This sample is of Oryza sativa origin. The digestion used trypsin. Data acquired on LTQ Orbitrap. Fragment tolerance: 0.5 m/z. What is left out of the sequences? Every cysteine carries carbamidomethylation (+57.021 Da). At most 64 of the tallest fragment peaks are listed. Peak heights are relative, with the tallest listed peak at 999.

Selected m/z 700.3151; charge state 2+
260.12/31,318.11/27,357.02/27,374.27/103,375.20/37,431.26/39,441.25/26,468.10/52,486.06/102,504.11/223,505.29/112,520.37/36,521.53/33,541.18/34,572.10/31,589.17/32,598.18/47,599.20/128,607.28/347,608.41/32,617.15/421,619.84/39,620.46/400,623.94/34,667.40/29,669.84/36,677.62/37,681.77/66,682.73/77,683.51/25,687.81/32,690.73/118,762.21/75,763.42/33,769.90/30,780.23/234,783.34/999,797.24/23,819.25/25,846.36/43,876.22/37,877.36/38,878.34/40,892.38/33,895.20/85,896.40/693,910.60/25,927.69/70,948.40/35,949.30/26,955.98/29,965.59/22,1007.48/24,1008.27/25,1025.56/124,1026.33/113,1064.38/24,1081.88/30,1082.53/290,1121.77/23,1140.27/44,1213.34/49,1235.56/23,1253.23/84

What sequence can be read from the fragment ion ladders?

The precursor ion at m/z 700.3151 carries charge 2+, so its neutral mass is 1398.616 Da.

Take water plus a proton (19.018) as the start and read the y series from the C-terminus:
y2 260.12: +241.10 = tentatively K/Q + L/I, order unknown
y3 374.27: +114.15 = N
y5 620.46: +246.19 = tentatively D + M, or F + V, or M(+15.99) + V, order unknown
y6 783.34: +162.88 = Y
y7 896.40: +113.06 = L/I
y8 1025.56: +129.16 = E
y9 1082.53: +56.97 = G
Last y -> MH+ (whole peptide): 317.09 = tentatively M + W, order unknown

b ladder from the N-terminus, baseline proton = 1.007:
b(n) 318.11: +317.10 = tentatively M + W, order unknown
b(n) 504.11: +186.00 = tentatively W, or A + D, or E + G, or S + V, order unknown
b(n) 617.15: +113.04 = L/I
b(n) 780.23: +163.08 = Y
b(n) 895.20: +114.97 = D
b(n) 1140.27: +245.07 = tentatively M + N, order unknown
b(n) 1253.23: +112.96 = L/I
Delta (MH+ - H2O - last b): 128.38 = K/Q

Between the cleavages of b 895.20 and y 374.27, by the precursor mass: 131.16 = M

Result: [317.10 Da]GELYDMNL(K/Q), incomplete where a mass is shown. L is written for L/I.

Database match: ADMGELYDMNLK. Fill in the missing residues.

317.10 = ADM (calculated 317.105)
The whole peptide comes to 1398.616 Da, against 1398.616 measured.

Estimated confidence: 0.99
Peak assignments:
260.12	y2
318.11	b3
374.27	y3
486.06	b5-H2O
504.11	b5
589.17	a6
599.20	b6-H2O
607.28	y10^2+
617.15	b6
620.46	y5
762.21	b7-H2O
780.23	b7
783.34	y6
877.36	b8-H2O
895.20	b8
896.40	y7
1007.48	y8-H2O
1025.56	y8
1064.38	y9-H2O
1082.53	y9
1140.27	b10
1235.56	b11-H2O
1253.23	b11